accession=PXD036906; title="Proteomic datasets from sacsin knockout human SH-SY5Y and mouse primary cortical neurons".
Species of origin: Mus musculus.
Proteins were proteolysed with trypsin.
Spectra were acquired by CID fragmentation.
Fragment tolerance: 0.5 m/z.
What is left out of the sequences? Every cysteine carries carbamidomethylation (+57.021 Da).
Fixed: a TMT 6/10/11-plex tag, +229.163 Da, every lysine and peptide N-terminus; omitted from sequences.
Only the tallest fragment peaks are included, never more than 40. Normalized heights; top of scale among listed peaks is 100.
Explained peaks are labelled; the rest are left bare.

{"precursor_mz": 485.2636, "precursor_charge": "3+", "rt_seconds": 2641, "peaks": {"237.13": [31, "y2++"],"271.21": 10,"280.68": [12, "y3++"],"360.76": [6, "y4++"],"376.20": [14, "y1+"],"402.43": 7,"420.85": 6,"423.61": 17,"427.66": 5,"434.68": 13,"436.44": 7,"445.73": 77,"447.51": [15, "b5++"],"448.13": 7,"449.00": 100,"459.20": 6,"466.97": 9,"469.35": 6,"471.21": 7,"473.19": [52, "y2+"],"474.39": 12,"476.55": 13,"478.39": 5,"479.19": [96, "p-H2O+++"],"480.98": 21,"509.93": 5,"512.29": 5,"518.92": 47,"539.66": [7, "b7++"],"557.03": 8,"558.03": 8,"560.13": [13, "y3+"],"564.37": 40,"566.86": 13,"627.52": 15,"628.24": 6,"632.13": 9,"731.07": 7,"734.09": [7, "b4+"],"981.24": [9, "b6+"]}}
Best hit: VFEECSPK
Confidence: 99%
Other contenders: n/a
PTMs: only the fixed ones | Theoretical neutral mass: 1452.7688 Da | Intensity explained: 35% | Bonds covered: 4 of 7 | Protein match: Protein FAM117B (Fam117b, Q3U3E2) | Protein positions: 474-481 | Species: Mus musculus | Observed mass: 1452.769 Da | Order not fixed by the main ion series: V1-E4